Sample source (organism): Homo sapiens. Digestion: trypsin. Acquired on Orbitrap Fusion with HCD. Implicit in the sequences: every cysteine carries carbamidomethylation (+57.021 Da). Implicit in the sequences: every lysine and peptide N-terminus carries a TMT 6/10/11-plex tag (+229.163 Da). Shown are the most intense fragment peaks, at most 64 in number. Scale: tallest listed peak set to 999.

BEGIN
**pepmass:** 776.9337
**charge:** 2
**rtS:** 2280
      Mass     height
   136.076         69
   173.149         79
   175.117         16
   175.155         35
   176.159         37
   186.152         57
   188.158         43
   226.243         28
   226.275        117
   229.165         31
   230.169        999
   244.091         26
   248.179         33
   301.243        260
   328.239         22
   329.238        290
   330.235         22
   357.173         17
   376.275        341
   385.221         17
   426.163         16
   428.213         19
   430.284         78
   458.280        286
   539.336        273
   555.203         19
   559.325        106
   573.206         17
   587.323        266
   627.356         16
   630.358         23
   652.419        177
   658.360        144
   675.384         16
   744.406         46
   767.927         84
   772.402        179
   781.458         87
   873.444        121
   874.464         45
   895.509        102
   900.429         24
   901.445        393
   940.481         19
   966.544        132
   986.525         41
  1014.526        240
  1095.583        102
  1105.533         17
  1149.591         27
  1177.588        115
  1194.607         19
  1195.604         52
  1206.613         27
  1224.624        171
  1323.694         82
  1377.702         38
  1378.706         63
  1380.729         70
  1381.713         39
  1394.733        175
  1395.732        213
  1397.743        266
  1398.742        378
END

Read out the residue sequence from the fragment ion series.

Precursor m/z = 776.9337, charge = 2+, neutral mass = 1551.853 Da.

y series, read from the C-terminus, starting from water plus a proton (19.018):
y1 376.275: +357.257 = K(+229.16)
y2 539.336: +163.061 = Y
y3 652.419: +113.083 = L/I
y4 781.458: +129.039 = E
y5 895.509: +114.051 = N
y6 966.544: +71.035 = A
y7 1095.583: +129.039 = E
y8 1224.624: +129.041 = E
Spacing between the final y ion and MH+: 328.24 = V with the terminal +229.16

The b series goes from the N-terminus, and its starting value is a proton (1.007):
b1 329.238: +328.231 = V with the terminal +229.16
b2 458.280: +129.042 = E
b3 587.323: +129.043 = E
b4 658.360: +71.037 = A
b5 772.402: +114.042 = N
b6 901.445: +129.043 = E
b7 1014.526: +113.081 = L/I
b8 1177.588: +163.062 = Y
What remains between the final b ion and the whole peptide (MH+, less water)? 357.26 = K(+229.16)

Peptide matched to the spectrum: VEEANELYK, computed mass 1551.855 Da. Telling L from I takes more than these masses.

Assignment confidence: firm, 99%
Fragment annotation: 136.076 -> imm. Y | 230.169 -> intact tag | 244.091 -> internal NE | 301.243 -> a1 | 329.238 -> b1 | 357.173 -> internal NEL | 376.275 -> y1 | 428.213 -> internal ANEL | 430.284 -> a2 | 458.280 -> b2 | 539.336 -> y2 | 559.325 -> a3 | 587.323 -> b3 | 652.419 -> y3 | 658.360 -> b4 | 744.406 -> a5 | 767.927 -> prec-H2O 2+ | 772.402 -> b5 | 781.458 -> y4 | 873.444 -> a6 | 895.509 -> y5 | 901.445 -> b6 | 966.544 -> y6 | 1014.526 -> b7 | 1095.583 -> y7 | 1149.591 -> a8 | 1177.588 -> b8 | 1206.613 -> y8-H2O | 1224.624 -> y8